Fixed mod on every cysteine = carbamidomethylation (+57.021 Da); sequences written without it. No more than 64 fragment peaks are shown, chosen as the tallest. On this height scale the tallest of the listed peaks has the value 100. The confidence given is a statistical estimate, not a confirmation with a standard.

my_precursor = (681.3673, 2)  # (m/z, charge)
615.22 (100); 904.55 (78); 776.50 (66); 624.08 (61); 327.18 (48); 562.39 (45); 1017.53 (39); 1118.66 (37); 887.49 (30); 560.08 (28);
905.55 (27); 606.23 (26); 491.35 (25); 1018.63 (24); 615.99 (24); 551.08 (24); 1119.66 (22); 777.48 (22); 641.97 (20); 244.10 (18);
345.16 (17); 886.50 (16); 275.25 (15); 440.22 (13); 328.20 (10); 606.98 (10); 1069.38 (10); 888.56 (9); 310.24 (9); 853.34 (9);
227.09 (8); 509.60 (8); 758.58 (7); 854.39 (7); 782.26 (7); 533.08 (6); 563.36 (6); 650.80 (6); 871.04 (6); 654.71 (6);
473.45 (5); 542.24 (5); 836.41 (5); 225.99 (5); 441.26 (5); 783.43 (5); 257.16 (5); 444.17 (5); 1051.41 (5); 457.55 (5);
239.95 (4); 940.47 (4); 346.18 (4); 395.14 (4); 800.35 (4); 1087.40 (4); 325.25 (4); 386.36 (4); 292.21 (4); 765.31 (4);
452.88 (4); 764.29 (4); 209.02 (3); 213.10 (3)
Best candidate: DQTLQTIASEKK, secure, 99%
Modified residues: none; Formula: C57H100N16O22; Theoretical neutral mass: 1360.7198 Da; Precursor error: +0.2 ppm; Source protein: Methyl-accepting chemotaxis protein McpC (mcpC, P54576); Residues: 225-236; Taxon: Bacillus subtilis; Observed mass: 1360.720 Da
Peak labels:
  275.25 y2+
  491.35 y4+
  562.39 y5+
  776.50 y7+
  904.55 y8+
  452.88 y8++
  1017.53 y9+
  509.60 y9++
  1118.66 y10+
  560.08 y10++
  624.08 y11++
  244.10 b2+
  345.16 b3+
  800.35 b7+
  257.16 y2-H2O+
  386.36 y3-H2O+
  758.58 y7-H2O+
  886.50 y8-H2O+
  887.49 y8-NH3+
  551.08 y10-H2O++
  227.09 b2-NH3+
  327.18 b3-H2O+
  440.22 b4-H2O+
  940.47 b9-H2O+
  563.36 y5+ isotope
  777.48 y7+ isotope
  888.56 y8-NH3+ isotope
  905.55 y8+ isotope
  1018.63 y9+ isotope
  1119.66 y10+ isotope

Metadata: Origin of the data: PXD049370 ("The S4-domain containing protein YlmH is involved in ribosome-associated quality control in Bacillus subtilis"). The specimen is from Bacillus subtilis subsp. subtilis str. 168. Sample conditions: strain: 168; material: cells; medium: LB; extract: anti-FLAG affinity pull-down, in-gel tryptic digest. Digested with trypsin. Instrument used: Q Exactive Plus. Low-resolution MS/MS; allow 0.5 m/z on fragment masses.